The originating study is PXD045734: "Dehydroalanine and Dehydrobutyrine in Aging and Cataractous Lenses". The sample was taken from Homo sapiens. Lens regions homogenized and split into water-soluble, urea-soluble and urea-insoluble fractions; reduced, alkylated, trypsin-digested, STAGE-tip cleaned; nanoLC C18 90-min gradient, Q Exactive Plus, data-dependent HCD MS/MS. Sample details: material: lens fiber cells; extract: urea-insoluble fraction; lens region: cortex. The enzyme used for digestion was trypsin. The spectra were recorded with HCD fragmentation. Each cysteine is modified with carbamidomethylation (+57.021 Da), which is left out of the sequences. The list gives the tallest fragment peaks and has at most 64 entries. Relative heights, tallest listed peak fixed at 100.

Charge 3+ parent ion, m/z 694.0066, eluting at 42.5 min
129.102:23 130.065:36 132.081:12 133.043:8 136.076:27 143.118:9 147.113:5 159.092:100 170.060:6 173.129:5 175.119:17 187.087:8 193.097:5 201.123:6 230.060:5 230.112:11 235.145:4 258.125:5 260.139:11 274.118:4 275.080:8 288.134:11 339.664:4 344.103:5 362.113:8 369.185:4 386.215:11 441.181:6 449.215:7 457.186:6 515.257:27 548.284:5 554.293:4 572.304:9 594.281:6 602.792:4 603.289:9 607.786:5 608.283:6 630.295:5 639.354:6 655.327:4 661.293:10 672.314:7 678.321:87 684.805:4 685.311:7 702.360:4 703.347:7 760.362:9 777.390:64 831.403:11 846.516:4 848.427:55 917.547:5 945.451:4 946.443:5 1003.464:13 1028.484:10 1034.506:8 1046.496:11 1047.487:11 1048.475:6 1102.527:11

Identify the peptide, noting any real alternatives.
CNSIKVEGGTWAVYERPN - 0.99

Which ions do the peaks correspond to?
230.11 is y2; 386.22 is y3; 515.26 is y4; 678.32 is y5; 339.66 is y5^2; 777.39 is y6; 848.43 is y7; 1034.51 is y8; 275.08 is b2; 362.11 is b3; 603.29 is b5; 702.36 is b6; 831.40 is b7; 945.45 is b9; 1046.50 is b10; 369.19 is y3-NH3; 661.29 is y5-NH3; 760.36 is y6-NH3; 344.10 is b3-H2O; 457.19 is b4-H2O; 1028.48 is b10-H2O; 607.79 is b11-H2O^2; 608.28 is b11-NH3^2; 133.04 is a1; 173.13 is int(SI-CO); 201.12 is int(SI); 258.13 is int(WA); 260.14 is int(TW-CO); 288.13 is int(TW); 449.22 is int(YER); 548.28 is int(VYER); 136.08 is Y immonium; 159.09 is W immonium